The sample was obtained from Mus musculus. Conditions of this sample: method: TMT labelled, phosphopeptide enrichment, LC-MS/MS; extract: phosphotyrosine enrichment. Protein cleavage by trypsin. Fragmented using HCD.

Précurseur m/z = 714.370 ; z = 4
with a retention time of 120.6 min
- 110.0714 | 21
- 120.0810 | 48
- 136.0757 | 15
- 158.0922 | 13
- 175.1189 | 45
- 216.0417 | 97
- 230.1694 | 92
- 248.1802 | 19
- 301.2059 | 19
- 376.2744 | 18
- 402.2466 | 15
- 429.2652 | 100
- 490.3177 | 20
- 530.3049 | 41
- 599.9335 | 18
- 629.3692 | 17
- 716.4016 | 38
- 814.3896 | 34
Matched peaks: 175.1189 [y1], 402.2466 [y3], 530.3049 [y4], 629.3692 [y5], 716.4016 [y6], 301.2059 [b1], 429.2652 [b2], 158.0922 [y1-17], 120.0810 [immonium F], 136.0757 [immonium Y], 216.0417 [immonium Y(ph)], 230.1694 [cleaved tag]
Possible sequences:
#1 [TMT6plex]-AQPAPK[TMT6plex]PEPSFSEY[Phospho]ASVQVQR	tentative
#2 [TMT6plex]-AQPAPK[TMT6plex]PEPSFS[Phospho]EYASVQVQR	speculative
#3 [TMT6plex]-AQPAPK[TMT6plex]PEPS[Phospho]FSEYASVQVQR	speculative
Same sequence; the site is what is uncertain.